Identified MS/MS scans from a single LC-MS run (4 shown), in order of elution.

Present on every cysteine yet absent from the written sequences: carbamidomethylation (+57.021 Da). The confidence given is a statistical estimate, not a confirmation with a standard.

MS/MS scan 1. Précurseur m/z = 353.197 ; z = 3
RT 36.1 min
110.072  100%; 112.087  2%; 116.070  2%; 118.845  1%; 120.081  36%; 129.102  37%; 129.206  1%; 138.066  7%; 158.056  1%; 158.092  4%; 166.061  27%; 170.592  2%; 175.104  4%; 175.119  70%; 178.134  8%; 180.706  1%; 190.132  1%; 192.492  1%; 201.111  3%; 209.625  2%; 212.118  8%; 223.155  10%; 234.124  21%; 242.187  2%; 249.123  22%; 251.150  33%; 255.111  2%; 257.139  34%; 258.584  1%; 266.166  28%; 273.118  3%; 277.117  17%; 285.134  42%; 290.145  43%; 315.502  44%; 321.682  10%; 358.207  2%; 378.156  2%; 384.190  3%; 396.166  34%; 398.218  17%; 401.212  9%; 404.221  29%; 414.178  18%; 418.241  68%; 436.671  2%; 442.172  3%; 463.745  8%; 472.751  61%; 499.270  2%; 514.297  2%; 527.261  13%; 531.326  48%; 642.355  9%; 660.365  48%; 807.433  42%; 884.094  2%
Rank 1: IHFEIKDR
ID confidence: very strong
Molecular formula: C48H76N14O13 | Source protein: Netrin-G1 (NTNG1, Q9Y2I2) | Species: Homo sapiens
Matched peaks:
110.072  100% <imm H>; 112.087  2% <imm R-NH3>; 116.070  2% <?>; 118.845  1% <?>; 120.081  36% <imm F>; 129.102  37% <?>; 129.206  1% <?>; 138.066  7% <?>; 158.056  1% <?>; 158.092  4% <y1-NH3>; 166.061  27% <?>; 170.592  2% <?>; 175.104  4% <?>; 175.119  70% <y1>; 178.134  8% <?>; 180.706  1% <?>; 190.132  1% <?>; 192.492  1% <?>; 201.111  3% <y3-NH3++>; 209.625  2% <y3++>; 212.118  8% <?>; 223.155  10% <a2>; 234.124  21% <?>; 242.187  2% <int(IK)>; 249.123  22% <int(FE-CO)>; 251.150  33% <b2>; 255.111  2% <?>; 257.139  34% <int(HF-CO)>; 258.584  1% <?>; 266.166  28% <y4++>; 273.118  3% <y2-NH3>; 277.117  17% <int(FE)>; 285.134  42% <int(HF)>; 290.145  43% <y2>; 315.502  44% <y7+++>; 321.682  10% <y5-H2O++>; 358.207  2% <?>; 378.156  2% <?>; 384.190  3% <?>; 396.166  34% <int(HFE-H2O)>; 398.218  17% <b3>; 401.212  9% <y3-NH3>; 404.221  29% <y6++>; 414.178  18% <int(HFE)>; 418.241  68% <y3>; 436.671  2% <?>; 442.172  3% <?>; 463.745  8% <y7-H2O++>; 472.751  61% <y7++>; 499.270  2% <a4>; 514.297  2% <y4-NH3>; 527.261  13% <b4>; 531.326  48% <y4>; 642.355  9% <y5-H2O>; 660.365  48% <y5>; 807.433  42% <y6>; 884.094  2% <?>

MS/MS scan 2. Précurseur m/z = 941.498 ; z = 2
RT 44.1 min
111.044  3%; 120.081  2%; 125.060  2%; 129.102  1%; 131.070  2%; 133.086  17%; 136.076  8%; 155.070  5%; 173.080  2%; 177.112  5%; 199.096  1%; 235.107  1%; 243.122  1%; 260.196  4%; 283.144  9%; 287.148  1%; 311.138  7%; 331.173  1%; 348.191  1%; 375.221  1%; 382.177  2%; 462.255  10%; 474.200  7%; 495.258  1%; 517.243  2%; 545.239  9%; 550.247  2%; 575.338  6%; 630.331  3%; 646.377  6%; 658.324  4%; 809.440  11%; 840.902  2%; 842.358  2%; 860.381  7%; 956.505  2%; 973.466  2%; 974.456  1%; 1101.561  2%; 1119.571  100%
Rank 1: (carb)-ELHLARYFYAISDIK
ID confidence: very strong
Molecular formula: C88H132N22O24 | Source protein: Netrin-G1 (NTNG1, Q9Y2I2) | Species: Homo sapiens
Matched peaks:
111.044  3% <?>; 120.081  2% <imm F>; 125.060  2% <?>; 129.102  1% <y1-H2O>; 131.070  2% <?>; 133.086  17% <?>; 136.076  8% <imm Y>; 155.070  5% <?>; 173.080  2% <?>; 177.112  5% <?>; 199.096  1% <?>; 235.107  1% <int(YA)>; 243.122  1% <?>; 260.196  4% <y2>; 283.144  9% <int(YF-CO)>; 287.148  1% <?>; 311.138  7% <int(YF)>; 331.173  1% <?>; 348.191  1% <int(YAI)>; 375.221  1% <y3>; 382.177  2% <int(FYA)>; 462.255  10% <y4>; 474.200  7% <int(YFY)>; 495.258  1% <int(FYAI)>; 517.243  2% <?>; 545.239  9% <int(YFYA)>; 550.247  2% <?>; 575.338  6% <y5>; 630.331  3% <?>; 646.377  6% <y6>; 658.324  4% <?>; 809.440  11% <y7>; 840.902  2% <?>; 842.358  2% <?>; 860.381  7% <?>; 956.505  2% <y8>; 973.466  2% <?>; 974.456  1% <?>; 1101.561  2% <y9-H2O>; 1119.571  100% <y9>

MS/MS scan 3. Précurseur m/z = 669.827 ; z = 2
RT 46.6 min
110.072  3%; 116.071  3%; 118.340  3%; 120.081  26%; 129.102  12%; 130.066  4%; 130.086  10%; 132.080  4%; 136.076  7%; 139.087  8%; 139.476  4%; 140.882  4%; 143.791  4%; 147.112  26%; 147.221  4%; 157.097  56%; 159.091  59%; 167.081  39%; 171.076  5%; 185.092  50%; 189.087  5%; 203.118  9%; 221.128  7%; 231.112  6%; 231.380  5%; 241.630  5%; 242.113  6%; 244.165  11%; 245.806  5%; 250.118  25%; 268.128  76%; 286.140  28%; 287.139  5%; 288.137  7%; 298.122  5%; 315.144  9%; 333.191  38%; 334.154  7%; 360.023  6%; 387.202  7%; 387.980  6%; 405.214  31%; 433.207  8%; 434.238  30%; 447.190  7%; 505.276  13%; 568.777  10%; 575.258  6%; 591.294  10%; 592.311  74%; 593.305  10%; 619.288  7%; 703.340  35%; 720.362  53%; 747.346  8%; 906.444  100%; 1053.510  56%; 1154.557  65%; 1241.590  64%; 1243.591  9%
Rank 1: PSTFWQSATWK
ID confidence: very strong
Molecular formula: C64H87N15O17 | Source protein: Netrin-G1 (NTNG1, Q9Y2I2) | Species: Homo sapiens
Matched peaks:
110.072  3% <?>; 116.071  3% <?>; 118.340  3% <?>; 120.081  26% <imm F>; 129.102  12% <y1-H2O>; 130.066  4% <?>; 130.086  10% <y1-NH3>; 132.080  4% <?>; 136.076  7% <?>; 139.087  8% <?>; 139.476  4% <?>; 140.882  4% <?>; 143.791  4% <?>; 147.112  26% <y1>; 147.221  4% <?>; 157.097  56% <a2>; 159.091  59% <imm W>; 167.081  39% <b2-H2O>; 171.076  5% <int(ST-H2O)>; 185.092  50% <b2>; 189.087  5% <int(ST)>; 203.118  9% <?>; 221.128  7% <?>; 231.112  6% <?>; 231.380  5% <?>; 241.630  5% <?>; 242.113  6% <?>; 244.165  11% <?>; 245.806  5% <?>; 250.118  25% <?>; 268.128  76% <b3-H2O>; 286.140  28% <b3>; 287.139  5% <?>; 288.137  7% <?>; 298.122  5% <?>; 315.144  9% <int(WQ)>; 333.191  38% <y2>; 334.154  7% <int(FW)>; 360.023  6% <?>; 387.202  7% <?>; 387.980  6% <?>; 405.214  31% <a4>; 433.207  8% <b4>; 434.238  30% <y3>; 447.190  7% <?>; 505.276  13% <y4>; 568.777  10% <y9-H2O++>; 575.258  6% <?>; 591.294  10% <a5>; 592.311  74% <y5>; 593.305  10% <?>; 619.288  7% <b5>; 703.340  35% <y6-NH3>; 720.362  53% <y6>; 747.346  8% <b6>; 906.444  100% <y7>; 1053.510  56% <y8>; 1154.557  65% <y9>; 1241.590  64% <y10>; 1243.591  9% <?>

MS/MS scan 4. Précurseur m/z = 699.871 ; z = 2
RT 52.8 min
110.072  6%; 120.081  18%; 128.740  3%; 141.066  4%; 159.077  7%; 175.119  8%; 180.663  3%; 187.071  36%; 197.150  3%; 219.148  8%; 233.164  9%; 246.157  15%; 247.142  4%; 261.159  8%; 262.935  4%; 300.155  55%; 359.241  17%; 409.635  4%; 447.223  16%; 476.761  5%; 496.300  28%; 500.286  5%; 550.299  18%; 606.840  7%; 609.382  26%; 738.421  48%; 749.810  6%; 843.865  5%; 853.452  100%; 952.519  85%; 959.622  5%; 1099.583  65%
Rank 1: GEIFVDELHLAR
ID confidence: very strong
Molecular formula: C63H99N17O19 | Source protein: Netrin-G1 (NTNG1, Q9Y2I2) | Species: Homo sapiens
Matched peaks:
110.072  6% <imm H>; 120.081  18% <imm F>; 128.740  3% <?>; 141.066  4% <?>; 159.077  7% <a2>; 175.119  8% <y1>; 180.663  3% <?>; 187.071  36% <b2>; 197.150  3% <?>; 219.148  8% <int(FV-CO)>; 233.164  9% <int(IF-CO)>; 246.157  15% <y2>; 247.142  4% <int(FV)>; 261.159  8% <int(IF)>; 262.935  4% <?>; 300.155  55% <b3>; 359.241  17% <y3>; 409.635  4% <?>; 447.223  16% <b4>; 476.761  5% <y8++>; 496.300  28% <y4>; 500.286  5% <?>; 550.299  18% <y9++>; 606.840  7% <y10++>; 609.382  26% <y5>; 738.421  48% <y6>; 749.810  6% <?>; 843.865  5% <?>; 853.452  100% <y7>; 952.519  85% <y8>; 959.622  5% <?>; 1099.583  65% <y9>

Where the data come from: This one is from Homo sapiens. Fragmentation by HCD.